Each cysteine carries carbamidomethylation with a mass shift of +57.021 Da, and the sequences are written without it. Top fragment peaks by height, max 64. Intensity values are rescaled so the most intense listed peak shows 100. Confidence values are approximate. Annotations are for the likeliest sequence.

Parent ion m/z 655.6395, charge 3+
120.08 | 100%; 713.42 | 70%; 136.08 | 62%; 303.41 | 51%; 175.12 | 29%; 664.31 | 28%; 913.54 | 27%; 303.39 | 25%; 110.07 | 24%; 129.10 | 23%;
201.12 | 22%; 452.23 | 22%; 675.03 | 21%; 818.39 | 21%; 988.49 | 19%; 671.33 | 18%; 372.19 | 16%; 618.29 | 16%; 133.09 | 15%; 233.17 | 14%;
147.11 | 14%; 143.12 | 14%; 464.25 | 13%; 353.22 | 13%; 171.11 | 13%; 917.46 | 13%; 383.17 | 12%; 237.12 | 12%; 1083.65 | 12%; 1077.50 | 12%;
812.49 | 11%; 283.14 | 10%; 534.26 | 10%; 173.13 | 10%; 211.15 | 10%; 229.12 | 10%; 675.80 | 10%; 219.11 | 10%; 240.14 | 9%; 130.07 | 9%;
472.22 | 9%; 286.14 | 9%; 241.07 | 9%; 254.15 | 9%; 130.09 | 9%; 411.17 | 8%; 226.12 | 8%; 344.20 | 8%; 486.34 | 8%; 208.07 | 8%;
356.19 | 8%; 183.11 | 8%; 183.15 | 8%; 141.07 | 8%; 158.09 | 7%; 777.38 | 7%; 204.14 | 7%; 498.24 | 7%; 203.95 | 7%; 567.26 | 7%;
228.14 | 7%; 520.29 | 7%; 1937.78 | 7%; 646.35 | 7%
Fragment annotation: 110.07: H immonium; 120.08: F immonium; 158.09: y1-17; 175.12: y1; 344.20: a3; 372.19: b3; 498.24: b5-18; 534.26: y5; 618.29: y11(2+); 671.33: y6; 675.80: y12(2+); 818.39: y7; 917.46: y8; 1077.50: y9
Possible peptides:
  (-17.03)-QFLGSVDSACVFHNASSR: confident
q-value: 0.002; From protein: Delta-1-pyrroline-5-carboxylate synthase (P5CS, Q9VNW6); Position in protein: 695-712; Order taken from the database: Q1-L3, G4-V6, S8-A9, N14-S17
Probable second peptide in the scan: EVGLTVPLDLGAK [z=2] - 147.11: y1; 229.12: b2; 286.14: b3; 713.42: y7; 812.49: y8; 913.54: y9; 1083.65: y11

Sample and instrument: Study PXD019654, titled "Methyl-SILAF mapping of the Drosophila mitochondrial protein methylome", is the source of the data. Sample source (organism): Drosophila melanogaster. Digestion protease: trypsin. The technique used to fragment the peptides was HCD.